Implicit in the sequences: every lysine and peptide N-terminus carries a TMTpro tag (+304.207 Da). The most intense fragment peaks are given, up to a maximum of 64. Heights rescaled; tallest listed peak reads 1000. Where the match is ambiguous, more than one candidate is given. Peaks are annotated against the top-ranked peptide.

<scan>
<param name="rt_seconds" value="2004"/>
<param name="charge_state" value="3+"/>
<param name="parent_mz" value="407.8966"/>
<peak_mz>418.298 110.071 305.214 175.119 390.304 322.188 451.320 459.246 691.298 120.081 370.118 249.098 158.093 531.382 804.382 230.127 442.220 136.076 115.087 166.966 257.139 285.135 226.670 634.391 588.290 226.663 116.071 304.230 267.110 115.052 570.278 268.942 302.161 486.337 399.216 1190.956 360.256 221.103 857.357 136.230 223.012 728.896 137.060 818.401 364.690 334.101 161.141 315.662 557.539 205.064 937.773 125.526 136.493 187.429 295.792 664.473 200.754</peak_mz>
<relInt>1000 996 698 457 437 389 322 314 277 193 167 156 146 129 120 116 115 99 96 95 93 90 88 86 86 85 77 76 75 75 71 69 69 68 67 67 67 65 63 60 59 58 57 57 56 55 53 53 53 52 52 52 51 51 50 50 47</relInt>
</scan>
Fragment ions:
* 175.119 = y1
* 322.188 = y2
* 459.246 = y3
* 230.127 = y3^2
* 588.290 = y4
* 691.298 = y5
* 804.382 = y6
* 418.298 = b1
* 531.382 = b2
* 634.391 = b3
* 158.093 = y1-17
* 442.220 = y3-17
* 570.278 = y4-18
* 390.304 = a1
* 249.098 = internal EH-18
* 257.139 = internal HF-28
* 267.110 = internal EH
* 285.135 = internal HF
* 370.118 = internal CEH
* 110.071 = imm. H
* 120.081 = imm. F
* 305.214 = intact tag
Sequence: LLCEHFR (high)
Matched intensity: 71% | Backbone bonds with an ion: 6 of 6 | Protein: Aminoacyl tRNA synthase complex-interacting multifunctional protein 2 (AIMP2, Q13155) | Location: 141-147 | Protein's organism: Homo sapiens | Stretches of unproven order: none

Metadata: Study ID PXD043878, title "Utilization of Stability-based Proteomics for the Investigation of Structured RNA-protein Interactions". The material is from Homo sapiens. The sample: strain: LNCaP; material: nuclear lysate. enzyme=trypsin. Fragmentation was carried out by HCD, with Orbitrap Exploris 480 as the instrument.